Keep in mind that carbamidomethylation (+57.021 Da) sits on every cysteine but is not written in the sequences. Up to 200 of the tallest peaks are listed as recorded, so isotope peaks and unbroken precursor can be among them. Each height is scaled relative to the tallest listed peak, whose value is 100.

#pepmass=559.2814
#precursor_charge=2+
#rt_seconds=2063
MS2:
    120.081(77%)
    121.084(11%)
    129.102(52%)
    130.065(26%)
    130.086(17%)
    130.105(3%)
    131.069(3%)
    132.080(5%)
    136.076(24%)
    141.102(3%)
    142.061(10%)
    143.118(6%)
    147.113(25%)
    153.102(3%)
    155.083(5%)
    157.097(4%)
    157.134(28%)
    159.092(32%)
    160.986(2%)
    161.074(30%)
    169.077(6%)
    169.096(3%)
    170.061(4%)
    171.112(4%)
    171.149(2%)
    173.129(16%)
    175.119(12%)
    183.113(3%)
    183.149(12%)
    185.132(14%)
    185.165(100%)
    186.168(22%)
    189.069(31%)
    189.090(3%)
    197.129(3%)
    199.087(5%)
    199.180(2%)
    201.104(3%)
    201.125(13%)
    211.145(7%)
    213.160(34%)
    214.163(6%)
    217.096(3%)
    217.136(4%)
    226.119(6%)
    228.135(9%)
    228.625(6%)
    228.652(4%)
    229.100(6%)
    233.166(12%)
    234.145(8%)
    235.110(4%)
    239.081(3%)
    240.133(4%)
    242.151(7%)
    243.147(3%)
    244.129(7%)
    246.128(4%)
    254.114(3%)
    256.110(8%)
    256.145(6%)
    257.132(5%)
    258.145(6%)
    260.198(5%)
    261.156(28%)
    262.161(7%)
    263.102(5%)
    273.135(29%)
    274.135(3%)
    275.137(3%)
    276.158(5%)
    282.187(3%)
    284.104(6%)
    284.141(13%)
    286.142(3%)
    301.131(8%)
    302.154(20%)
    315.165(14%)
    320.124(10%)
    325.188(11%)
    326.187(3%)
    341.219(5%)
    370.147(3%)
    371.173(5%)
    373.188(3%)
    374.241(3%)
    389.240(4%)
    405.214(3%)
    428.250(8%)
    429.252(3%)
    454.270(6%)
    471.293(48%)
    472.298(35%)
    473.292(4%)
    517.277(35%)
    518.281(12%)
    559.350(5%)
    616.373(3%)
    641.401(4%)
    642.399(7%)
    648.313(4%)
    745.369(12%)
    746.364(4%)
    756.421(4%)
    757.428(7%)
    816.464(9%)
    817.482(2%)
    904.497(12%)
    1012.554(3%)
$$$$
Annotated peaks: 147.113: y1 +K, 234.145: y2 +S, 517.277: y4 +PW, 648.313: y5 +M, 745.369: y6 +P, 171.112: b2 +GL, 302.154: b3 +M, 373.188: b4 +A, 129.102: y1-H2O, 130.086: y1-NH3, 153.102: b2-H2O, 284.141: b3-H2O, 143.118: a2, 159.092: W immonium, 130.105: y1-H2O isotope, 518.281: y4 isotope
Putative peptide: GLMAPMPWSK (near certain, 99%)
Elemental formula: C51H80N12O12S2
Precursor mass error: +2.0 ppm
Intensity explained: 20%
Bond coverage: 7 of 9
Observed mass: 1116.548 Da
Residues whose order the peaks leave open: G1-L2, P7-W8

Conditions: Proteins were cut into peptides with trypsin. The instrument was Q Exactive HF, and the fragmentation method was HCD.